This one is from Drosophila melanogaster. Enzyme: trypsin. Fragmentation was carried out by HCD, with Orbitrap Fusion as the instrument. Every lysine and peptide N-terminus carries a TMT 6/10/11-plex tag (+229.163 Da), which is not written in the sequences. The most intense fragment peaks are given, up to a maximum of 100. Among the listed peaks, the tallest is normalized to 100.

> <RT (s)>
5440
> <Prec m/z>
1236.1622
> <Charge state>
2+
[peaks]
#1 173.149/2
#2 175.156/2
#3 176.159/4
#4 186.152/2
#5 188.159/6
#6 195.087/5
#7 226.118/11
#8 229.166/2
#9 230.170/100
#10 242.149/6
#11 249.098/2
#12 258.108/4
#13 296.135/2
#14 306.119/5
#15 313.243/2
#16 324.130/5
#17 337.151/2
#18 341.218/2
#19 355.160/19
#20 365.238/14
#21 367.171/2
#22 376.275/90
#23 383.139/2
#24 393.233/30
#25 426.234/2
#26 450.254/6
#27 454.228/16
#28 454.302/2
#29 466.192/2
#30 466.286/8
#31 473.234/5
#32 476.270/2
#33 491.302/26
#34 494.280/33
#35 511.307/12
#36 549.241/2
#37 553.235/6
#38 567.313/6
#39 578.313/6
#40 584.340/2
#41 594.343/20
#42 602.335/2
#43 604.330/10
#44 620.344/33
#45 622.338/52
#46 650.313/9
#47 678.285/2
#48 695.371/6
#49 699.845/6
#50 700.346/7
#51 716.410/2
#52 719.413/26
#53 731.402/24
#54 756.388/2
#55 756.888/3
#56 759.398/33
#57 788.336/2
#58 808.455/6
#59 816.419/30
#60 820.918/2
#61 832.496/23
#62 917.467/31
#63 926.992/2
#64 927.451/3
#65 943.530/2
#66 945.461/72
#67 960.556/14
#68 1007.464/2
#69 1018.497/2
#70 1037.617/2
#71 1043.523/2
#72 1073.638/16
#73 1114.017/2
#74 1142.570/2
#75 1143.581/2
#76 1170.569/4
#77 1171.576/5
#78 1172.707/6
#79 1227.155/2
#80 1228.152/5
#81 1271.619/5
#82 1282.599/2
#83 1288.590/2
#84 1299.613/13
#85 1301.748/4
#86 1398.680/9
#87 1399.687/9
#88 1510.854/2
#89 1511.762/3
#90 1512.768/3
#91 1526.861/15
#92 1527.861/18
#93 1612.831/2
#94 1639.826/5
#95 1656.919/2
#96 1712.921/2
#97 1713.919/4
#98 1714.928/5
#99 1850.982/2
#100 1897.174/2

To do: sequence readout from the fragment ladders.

Precursor at m/z 1236.1622 and 2+, hence neutral mass 2470.310 Da.

y ladder, starting at 19.018 for water plus a proton, read from the C-terminus:
y1 376.275: +357.257 = K(+229.16)
y2 491.302: +115.027 = D
y3 620.344: +129.042 = E
y4 719.413: +99.069 = V
y5 832.496: +113.083 = L/I
y6 960.556: +128.060 = Q
y7 1073.638: +113.082 = L/I
y8 1172.707: +99.069 = V
y9 1301.748: +129.041 = E
y11 1526.861: +225.113 = a gap, perhaps P + Q
y? 1712.921: +186.060 = a gap, perhaps W, or A + D, or E + G
What is left from the last y ion to MH+: 758.40 = an unassigned stretch

The b ions, taken from the N-terminus, build up from a proton (1.007):
b1 393.233: +392.226 = Y with the terminal +229.16
b2 494.280: +101.047 = T
b3 622.338: +128.058 = Q
b4 759.398: +137.060 = H
b5 816.419: +57.021 = G
b6 945.461: +129.042 = E
b8 1170.569: +225.108 = a gap, perhaps P + Q
b9 1299.613: +129.044 = E
b10 1398.680: +99.067 = V
b11 1511.762: +113.082 = L/I
b12 1639.826: +128.064 = Q

That gives YTQHGE<gap 225.108>EVLQLVEDK; these steps do not settle the rest. L = Leu or Ile.

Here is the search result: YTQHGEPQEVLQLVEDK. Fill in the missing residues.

225.108: PQ, 225.111 by calculation
Total: 2470.311 Da calculated, 2470.310 Da from the precursor.

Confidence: 99%
Fragment matches: 376.28 y1+ | 491.30 y2+ | 620.34 y3+ | 719.41 y4+ | 832.50 y5+ | 960.56 y6+ | 1073.64 y7+ | 1172.71 y8+ | 1301.75 y9+ | 1526.86 y11+ | 1712.92 y13+ | 393.23 b1+ | 494.28 b2+ | 622.34 b3+ | 759.40 b4+ | 816.42 b5+ | 945.46 b6+ | 1170.57 b8+ | 1299.61 b9+ | 650.31 b9++ | 1398.68 b10+ | 699.85 b10++ | 1511.76 b11+ | 756.39 b11++ | 1639.83 b12+ | 602.34 y3-H2O+ | 943.53 y6-NH3+ | 476.27 b2-H2O+ | 604.33 b3-H2O+ | 927.45 b6-H2O+ | 1282.60 b9-NH3+ | 365.24 a1+ | 466.29 a2+ | 594.34 a3+ | 731.40 a4+ | 917.47 a6+ | 1142.57 a8+ | 1271.62 a9+ | 1227.16 prec-H2O++ | 195.09 internal HG | 226.12 internal PQ | 242.15 internal LQ | 258.11 internal QE | 306.12 internal HGE-H2O | 324.13 internal HGE | 337.15 internal EPQ-H2O | 341.22 internal VLQ | 355.16 internal EPQ | 367.17 internal TQH | 454.23 internal PQEV | 454.30 internal VLQL | 567.31 internal PQEVL | 695.37 internal PQEVLQ | 230.17 whole tag | 700.35 b10++ isotope | 756.89 b11++ isotope | 1143.58 a8+ isotope | 1171.58 b8+ isotope | 1399.69 b10+ isotope | 1512.77 b11+ isotope | 1527.86 y11+ isotope